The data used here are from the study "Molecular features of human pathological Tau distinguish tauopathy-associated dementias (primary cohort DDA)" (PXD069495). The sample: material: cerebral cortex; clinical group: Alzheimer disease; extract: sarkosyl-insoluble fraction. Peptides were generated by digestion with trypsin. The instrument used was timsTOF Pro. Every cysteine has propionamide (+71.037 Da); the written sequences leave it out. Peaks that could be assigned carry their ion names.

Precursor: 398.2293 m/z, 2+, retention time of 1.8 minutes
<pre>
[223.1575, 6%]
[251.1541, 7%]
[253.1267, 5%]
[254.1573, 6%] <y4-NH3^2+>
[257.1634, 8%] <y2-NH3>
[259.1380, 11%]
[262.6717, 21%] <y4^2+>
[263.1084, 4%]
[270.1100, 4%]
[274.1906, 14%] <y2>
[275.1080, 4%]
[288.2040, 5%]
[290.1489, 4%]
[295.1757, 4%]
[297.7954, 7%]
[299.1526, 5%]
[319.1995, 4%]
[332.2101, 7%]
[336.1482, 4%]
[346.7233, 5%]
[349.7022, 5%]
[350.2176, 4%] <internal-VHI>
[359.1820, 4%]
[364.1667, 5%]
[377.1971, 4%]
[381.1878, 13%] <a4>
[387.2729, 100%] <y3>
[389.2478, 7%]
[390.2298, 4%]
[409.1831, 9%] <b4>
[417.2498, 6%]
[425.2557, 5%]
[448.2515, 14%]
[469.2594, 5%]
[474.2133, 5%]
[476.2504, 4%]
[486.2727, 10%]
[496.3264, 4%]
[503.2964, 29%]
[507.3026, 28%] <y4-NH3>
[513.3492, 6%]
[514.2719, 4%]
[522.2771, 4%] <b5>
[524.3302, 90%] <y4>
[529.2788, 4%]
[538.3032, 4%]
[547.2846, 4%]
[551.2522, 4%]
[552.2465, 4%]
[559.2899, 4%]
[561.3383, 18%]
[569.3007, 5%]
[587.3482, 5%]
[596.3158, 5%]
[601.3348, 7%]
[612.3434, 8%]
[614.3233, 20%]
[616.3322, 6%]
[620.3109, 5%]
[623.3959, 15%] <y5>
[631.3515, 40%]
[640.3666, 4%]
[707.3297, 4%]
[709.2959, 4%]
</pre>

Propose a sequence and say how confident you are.
GDVHIVR, 0.85

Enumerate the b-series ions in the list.
b4 and b5.

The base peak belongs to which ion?
At m/z 387.2729 the ion is y3, which denotes the last 3 residues (IVR), charge 1+.

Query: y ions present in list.
y2, y3, y4 and y5.